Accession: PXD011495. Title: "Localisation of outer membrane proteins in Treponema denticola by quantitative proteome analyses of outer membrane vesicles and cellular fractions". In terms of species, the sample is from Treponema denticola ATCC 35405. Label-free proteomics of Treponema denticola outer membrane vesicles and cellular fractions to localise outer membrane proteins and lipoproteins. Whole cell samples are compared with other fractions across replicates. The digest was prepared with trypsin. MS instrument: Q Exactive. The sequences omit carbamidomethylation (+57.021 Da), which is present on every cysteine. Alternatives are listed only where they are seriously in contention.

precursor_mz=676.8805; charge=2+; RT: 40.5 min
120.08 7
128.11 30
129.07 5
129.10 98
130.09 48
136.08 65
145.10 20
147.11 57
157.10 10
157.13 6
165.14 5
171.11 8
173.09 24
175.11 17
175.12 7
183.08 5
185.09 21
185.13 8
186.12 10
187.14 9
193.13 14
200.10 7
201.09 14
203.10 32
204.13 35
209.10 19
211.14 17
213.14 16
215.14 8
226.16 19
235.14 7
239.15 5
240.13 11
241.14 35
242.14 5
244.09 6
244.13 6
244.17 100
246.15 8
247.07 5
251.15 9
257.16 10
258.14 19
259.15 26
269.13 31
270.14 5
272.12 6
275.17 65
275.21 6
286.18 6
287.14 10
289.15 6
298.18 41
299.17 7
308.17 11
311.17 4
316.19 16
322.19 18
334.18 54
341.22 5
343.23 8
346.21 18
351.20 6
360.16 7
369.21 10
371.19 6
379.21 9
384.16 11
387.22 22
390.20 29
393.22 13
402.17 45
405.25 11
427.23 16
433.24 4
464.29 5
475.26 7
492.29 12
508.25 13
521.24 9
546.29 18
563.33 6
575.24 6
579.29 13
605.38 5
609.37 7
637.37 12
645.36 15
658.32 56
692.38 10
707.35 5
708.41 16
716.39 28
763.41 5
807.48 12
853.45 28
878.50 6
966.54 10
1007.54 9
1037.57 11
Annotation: 147.11 -> y1+ +K, 275.17 -> y2+ +Q, 346.21 -> y3+ +A, 475.26 -> y4+ +E, 546.29 -> y5+ +A, 645.36 -> y6+ +V, 716.39 -> y7+ +A, 853.45 -> y8+ +H, 427.23 -> y8++, 966.54 -> y9+ +L, 1037.57 -> y10+ +A, 203.10 -> b2+ +TT, 316.19 -> b3+ +I, 387.22 -> b4+ +A, 637.37 -> b6+ +LH, 708.41 -> b7+ +A, 807.48 -> b8+ +V, 878.50 -> b9+ +A, 1007.54 -> b10+ +E, 129.10 -> y1-H2O+, 130.09 -> y1-NH3+, 257.16 -> y2-H2O+, 258.14 -> y2-NH3+, 185.09 -> b2-H2O+, 298.18 -> b3-H2O+, 369.21 -> b4-H2O+, 175.11 -> a2+, 609.37 -> a6+, 272.12 -> internal AEA, 286.18 -> internal TIA, 308.17 -> internal HAV, 322.19 -> internal ALH, 371.19 -> internal AVAE, 379.21 -> internal HAVA, 393.22 -> internal ALHA
Top hit: TTIALHAVAEAQK
Confidence: 99%
Chemical formula: C59H101N17O19; Theoretical neutral mass: 1351.7460 Da; Mass error: +0.4 ppm; Share of listed intensity explained: 43%; Bond coverage: 11 of 12